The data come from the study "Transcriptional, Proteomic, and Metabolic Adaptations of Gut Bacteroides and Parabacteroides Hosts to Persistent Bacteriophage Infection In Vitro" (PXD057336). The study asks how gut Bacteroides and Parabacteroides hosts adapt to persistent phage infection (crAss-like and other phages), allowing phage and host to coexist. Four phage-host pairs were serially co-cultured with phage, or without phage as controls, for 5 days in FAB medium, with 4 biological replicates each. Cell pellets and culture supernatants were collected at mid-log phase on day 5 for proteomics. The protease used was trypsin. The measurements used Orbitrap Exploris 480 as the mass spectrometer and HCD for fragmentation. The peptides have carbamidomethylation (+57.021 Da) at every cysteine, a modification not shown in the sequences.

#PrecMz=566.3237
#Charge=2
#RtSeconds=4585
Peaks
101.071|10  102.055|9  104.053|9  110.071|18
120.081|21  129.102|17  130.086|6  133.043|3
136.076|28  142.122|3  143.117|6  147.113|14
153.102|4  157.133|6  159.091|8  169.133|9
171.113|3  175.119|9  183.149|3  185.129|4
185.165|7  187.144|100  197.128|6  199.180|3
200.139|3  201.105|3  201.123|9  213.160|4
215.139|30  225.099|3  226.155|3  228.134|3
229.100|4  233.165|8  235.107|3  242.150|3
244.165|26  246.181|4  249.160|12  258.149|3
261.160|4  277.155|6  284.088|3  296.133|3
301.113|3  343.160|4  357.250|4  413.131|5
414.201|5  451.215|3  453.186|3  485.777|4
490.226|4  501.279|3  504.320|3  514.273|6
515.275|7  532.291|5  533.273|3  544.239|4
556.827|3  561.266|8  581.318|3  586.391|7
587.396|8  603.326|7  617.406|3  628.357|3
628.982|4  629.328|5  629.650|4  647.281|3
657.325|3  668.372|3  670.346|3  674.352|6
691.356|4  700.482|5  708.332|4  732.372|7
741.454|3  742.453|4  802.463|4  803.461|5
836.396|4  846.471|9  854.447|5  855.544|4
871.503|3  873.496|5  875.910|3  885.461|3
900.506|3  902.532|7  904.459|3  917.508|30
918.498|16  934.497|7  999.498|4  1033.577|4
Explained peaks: 147.113 is y1 +K | 244.165 is y2 +P | 357.250 is y3 +I | 504.320 is y4 +F | 617.406 is y5 +I | 846.471 is y7 +ND | 917.508 is y8 +A | 215.139 is b2 +TL | 129.102 is y1-18 | 130.086 is y1-17 | 226.155 is y2-18 | 197.128 is b2-18 | 187.144 is a2 | 301.113 is internal AND | 343.160 is internal NDI | 414.201 is internal LAND | 490.226 is internal NDIF | 120.081 is immonium F
Putative peptide: TLANDIFIPK (confidence 0.99)
Mods: none; Error: -0.6 ppm; Intensity explained: 40%; Cleavages seen: 7 of 9; Observed mass: 1130.633 Da; Order taken from the database: T1-L2, N4-D5